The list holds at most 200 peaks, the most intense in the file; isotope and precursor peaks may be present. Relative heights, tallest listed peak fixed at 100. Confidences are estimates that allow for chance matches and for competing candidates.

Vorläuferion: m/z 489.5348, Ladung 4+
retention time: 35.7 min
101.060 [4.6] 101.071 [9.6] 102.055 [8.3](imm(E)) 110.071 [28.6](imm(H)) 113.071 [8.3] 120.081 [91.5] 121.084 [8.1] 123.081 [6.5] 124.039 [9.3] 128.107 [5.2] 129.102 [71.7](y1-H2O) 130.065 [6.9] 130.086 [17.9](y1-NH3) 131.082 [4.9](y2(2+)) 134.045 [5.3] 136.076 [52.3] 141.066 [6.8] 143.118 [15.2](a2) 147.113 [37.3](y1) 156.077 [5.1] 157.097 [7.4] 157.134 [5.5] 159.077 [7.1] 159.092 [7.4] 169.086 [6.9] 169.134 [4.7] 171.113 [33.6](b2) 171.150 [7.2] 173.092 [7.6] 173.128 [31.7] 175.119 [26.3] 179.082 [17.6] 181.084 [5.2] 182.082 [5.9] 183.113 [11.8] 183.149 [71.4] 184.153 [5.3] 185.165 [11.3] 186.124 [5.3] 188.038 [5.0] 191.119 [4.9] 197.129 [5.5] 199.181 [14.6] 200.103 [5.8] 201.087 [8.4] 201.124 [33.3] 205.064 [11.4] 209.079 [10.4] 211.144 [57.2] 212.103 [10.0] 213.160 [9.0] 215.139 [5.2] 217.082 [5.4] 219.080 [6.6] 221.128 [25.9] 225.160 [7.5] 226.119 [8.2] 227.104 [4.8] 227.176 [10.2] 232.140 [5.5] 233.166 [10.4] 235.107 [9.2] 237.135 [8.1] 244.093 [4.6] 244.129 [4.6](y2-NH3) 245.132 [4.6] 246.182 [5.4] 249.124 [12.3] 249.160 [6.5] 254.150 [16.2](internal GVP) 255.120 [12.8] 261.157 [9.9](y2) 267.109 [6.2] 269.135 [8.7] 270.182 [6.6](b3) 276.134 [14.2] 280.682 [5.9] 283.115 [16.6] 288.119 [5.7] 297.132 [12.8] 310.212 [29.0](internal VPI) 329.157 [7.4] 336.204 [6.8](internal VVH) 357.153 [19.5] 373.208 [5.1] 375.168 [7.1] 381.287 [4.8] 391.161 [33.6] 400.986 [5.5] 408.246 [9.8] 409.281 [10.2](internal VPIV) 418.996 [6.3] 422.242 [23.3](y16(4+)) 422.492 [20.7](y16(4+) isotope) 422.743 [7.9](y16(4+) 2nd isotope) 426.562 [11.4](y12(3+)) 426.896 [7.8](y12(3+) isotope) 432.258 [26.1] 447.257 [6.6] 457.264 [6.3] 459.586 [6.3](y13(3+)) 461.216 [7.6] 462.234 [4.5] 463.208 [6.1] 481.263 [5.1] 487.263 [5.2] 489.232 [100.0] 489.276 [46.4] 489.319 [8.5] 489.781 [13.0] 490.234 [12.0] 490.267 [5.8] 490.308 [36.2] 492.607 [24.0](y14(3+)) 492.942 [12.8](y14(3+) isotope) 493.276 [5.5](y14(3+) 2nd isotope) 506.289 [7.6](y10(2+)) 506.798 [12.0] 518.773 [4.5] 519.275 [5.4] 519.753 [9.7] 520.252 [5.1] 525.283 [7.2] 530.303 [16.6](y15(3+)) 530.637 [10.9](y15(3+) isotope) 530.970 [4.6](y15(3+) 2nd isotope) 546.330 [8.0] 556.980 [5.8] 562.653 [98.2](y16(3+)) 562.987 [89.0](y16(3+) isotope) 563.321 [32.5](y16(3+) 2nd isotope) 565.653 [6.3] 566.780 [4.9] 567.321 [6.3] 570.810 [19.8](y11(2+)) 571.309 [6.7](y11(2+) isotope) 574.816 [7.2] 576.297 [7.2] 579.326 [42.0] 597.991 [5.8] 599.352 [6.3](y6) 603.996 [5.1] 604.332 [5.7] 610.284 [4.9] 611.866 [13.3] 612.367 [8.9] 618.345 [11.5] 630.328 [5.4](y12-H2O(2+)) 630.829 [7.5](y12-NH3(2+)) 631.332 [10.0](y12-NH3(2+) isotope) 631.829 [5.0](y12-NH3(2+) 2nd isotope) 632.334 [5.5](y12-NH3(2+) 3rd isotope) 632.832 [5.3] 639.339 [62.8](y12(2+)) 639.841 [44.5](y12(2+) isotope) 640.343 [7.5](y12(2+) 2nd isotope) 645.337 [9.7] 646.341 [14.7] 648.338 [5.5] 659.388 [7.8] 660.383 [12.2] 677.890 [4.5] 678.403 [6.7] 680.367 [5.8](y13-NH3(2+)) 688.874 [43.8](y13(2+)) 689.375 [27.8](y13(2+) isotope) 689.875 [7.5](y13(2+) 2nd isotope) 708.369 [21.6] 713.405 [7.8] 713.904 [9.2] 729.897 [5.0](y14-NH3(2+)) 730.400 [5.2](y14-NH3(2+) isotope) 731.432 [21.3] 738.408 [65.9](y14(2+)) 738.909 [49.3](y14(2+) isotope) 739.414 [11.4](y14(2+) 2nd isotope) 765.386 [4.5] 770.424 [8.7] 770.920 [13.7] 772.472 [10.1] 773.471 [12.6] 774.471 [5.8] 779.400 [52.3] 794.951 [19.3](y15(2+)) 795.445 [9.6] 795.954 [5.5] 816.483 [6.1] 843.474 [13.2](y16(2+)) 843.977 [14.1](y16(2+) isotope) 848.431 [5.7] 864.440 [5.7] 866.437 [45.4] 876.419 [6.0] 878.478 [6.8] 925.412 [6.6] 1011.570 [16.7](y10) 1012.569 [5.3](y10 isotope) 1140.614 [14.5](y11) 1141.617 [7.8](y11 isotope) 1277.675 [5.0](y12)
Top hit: LGVPIVVHEANARPGLANK 0.99
PTMs: none; Calculated mass: 1954.1112 Da; Mass error: -0.6 ppm; Matched intensity: 40%; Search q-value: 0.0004; Taxon: Streptomyces albidoflavus; Observed mass: 1954.110 Da; Order not shown by the fragments: L1-G2, A10-R13, P14-A17

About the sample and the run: The proteins had been digested by trypsin. The peptide ions were fragmented by HCD; the mass spectrometer was Orbitrap Exploris 480.